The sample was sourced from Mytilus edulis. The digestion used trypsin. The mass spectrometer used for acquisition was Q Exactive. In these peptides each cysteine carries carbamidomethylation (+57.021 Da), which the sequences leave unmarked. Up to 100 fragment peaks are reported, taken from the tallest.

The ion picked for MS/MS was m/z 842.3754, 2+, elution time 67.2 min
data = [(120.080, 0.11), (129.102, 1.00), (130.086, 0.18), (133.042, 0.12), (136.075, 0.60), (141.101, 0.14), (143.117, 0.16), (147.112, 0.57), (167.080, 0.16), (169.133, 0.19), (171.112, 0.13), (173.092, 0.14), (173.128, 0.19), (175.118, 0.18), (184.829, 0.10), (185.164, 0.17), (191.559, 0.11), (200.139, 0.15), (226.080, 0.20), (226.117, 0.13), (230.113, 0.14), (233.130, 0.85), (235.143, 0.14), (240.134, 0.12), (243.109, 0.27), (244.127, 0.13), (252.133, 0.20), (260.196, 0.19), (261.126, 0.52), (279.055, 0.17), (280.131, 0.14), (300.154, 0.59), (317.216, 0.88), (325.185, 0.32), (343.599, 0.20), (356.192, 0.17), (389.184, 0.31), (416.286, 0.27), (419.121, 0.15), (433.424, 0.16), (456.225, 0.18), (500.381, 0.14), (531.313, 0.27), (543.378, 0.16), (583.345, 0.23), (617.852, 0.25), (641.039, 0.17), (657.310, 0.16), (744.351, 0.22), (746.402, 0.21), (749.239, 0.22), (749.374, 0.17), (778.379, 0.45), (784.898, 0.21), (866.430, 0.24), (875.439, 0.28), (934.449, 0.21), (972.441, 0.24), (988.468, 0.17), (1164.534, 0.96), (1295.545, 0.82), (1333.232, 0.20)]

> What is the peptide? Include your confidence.
M(+15.99)LQMCEESQDVGIK, probability 99%

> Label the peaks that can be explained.
y1-H2O (129.102) | y1-NH3 (130.086) | imm(C(cam)) (133.042) | y1 (147.112) | a2 (233.130) | y2 (260.196) | b2 (261.126) | y3 (317.216) | b3-CH4SO (325.185) | b3 (389.184) | y4 (416.286) | internal CEE (419.121) | b4-CH4SO (456.225) | y5 (531.313) | y7 (746.402) | y8 (875.439) | y11 (1295.545)

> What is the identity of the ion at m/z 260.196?
Ion: y2. m/z: 260.196. Corresponds to the last 2 residues (IK), charge 1+.

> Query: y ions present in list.
y1, y2, y3, y4, y5, y7, y8 and y11.